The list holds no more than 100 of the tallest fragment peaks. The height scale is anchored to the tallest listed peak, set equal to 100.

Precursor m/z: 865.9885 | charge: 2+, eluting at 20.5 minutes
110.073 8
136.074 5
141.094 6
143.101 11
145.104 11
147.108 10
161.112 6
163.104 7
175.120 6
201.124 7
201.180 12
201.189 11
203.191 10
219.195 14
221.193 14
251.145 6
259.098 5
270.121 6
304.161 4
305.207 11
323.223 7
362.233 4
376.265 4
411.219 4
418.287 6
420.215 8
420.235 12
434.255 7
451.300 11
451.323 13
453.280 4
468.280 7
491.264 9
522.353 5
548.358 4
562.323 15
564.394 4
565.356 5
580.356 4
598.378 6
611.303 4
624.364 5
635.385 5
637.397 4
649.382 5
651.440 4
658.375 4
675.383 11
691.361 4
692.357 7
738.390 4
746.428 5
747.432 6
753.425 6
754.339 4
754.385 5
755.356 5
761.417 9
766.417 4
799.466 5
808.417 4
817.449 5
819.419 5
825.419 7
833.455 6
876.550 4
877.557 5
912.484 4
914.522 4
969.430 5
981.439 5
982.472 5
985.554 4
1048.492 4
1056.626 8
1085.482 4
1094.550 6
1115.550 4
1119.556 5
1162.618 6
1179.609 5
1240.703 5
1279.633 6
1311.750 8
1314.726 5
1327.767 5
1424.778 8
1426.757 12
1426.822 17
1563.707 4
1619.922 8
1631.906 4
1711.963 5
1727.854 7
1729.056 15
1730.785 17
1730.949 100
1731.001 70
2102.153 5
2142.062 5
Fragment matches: 305.21 [whole tag], 420.24 [b1+], 451.32 [y1+], 491.26 [b2+], 562.32 [b3+], 598.38 [y2+], 675.38 [b4+], 746.43 [b5+], 799.47 [y4+], 833.46 [b6+], 914.52 [b7-H2O+], 985.55 [y6+], 1240.70 [y9+], 1311.75 [y10+]
Best hit: (+304.21)-DAALASVNSFK(+304.21) (90%)
Monoisotopic mass: 1729.9824 Da; Mass error: -11.5 ppm; Observed mass: 1729.962 Da; Residues the ladder does not order: N8-S9

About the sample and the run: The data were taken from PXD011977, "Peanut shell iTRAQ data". The sample was obtained from Arachis hypogaea. Recorded for this sample: run type: fraction series; material: shell; extract: high-pH reversed-phase peptide fraction; itraq channels: mixed treatment conditions. Digestion enzyme: trypsin. The instrument used was TripleTOF 5600.